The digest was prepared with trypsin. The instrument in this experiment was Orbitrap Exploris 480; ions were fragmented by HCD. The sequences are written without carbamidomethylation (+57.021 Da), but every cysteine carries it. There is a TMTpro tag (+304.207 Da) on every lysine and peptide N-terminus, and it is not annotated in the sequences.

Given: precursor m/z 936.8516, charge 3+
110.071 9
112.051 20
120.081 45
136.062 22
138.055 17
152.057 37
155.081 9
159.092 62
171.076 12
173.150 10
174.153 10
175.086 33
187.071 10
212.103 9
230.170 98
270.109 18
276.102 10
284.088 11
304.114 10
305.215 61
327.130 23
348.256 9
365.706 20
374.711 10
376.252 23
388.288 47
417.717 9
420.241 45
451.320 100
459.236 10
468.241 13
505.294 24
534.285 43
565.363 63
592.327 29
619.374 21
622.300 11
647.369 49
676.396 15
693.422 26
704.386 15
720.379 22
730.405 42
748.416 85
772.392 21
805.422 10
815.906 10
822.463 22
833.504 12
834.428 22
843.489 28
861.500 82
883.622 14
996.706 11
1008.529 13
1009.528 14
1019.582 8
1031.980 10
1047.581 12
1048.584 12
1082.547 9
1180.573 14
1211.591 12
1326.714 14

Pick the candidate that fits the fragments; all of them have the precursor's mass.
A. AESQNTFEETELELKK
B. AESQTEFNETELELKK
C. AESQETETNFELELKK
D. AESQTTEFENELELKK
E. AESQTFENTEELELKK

AESQNTFEETELELKK, candidate A.

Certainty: 0.99
Peak identities: 120.081 imm. F, 305.215 tag ion, 348.256 a1, 376.252 b1, 451.320 y1, 505.294 b2, 592.327 b3, 720.379 b4, 834.428 b5, 883.622 y2, 996.706 y3, 1082.547 b7, 1211.591 b8
Another precursor seems to contribute: DNLTLWTSDM(+15.99)QGDGEEQNK [z=3] - 534.285 b2, 565.363 y2, 647.369 b3, 693.422 y3, 748.416 b4, 822.463 y4, 861.500 b5, 1008.529 y6, 1047.581 b6, 1180.573 y8